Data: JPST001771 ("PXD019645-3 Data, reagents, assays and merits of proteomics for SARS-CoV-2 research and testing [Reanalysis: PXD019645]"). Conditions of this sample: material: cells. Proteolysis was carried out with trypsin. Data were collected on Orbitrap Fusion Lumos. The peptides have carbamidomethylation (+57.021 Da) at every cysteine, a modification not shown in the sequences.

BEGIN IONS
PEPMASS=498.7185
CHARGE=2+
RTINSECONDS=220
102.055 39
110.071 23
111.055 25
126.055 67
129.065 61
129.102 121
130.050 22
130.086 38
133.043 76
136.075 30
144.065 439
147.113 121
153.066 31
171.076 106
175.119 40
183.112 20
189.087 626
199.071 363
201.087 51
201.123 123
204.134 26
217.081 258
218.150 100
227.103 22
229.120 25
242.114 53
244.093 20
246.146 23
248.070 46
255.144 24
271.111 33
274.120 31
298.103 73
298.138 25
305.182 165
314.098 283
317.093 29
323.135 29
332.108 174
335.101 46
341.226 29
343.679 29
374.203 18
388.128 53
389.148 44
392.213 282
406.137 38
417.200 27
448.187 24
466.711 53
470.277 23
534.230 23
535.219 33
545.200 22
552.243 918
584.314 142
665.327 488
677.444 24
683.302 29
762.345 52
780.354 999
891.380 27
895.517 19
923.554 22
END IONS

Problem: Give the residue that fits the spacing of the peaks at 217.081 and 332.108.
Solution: The two peaks differ by 115.027; this matches aspartate (D), residue mass 115.027.

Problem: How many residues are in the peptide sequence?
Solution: A total of 9 residues.

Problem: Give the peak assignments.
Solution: 147.113: y1+ +K | 218.150: y2+ +A | 305.182: y3+ +S | 392.213: y4+ +S | 552.243: y5+ +C | 665.327: y6+ +I | 780.354: y7+ +D | 217.081: b2+ +DT | 332.108: b3+ +D | 129.102: y1-H2O+ | 130.086: y1-NH3+ | 201.123: y2-NH3+ | 374.203: y4-H2O+ | 534.230: y5-H2O+ | 535.219: y5-NH3+ | 762.345: y7-H2O+ | 199.071: b2-H2O+ | 314.098: b3-H2O+ | 189.087: a2+ | 229.120: int DI | 248.070: int CS | 274.120: int IC | 317.093: int CSS-H2O | 335.101: int CSS | 389.148: int DIC | 406.137: int CSSA | 448.187: int ICSS | 133.043: C(cam) immonium

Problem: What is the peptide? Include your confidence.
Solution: DTDICSSAK (99%)

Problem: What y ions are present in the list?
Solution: y1, y2, y3, y4, y5, y6 and y7.

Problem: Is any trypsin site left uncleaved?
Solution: Zero missed sites.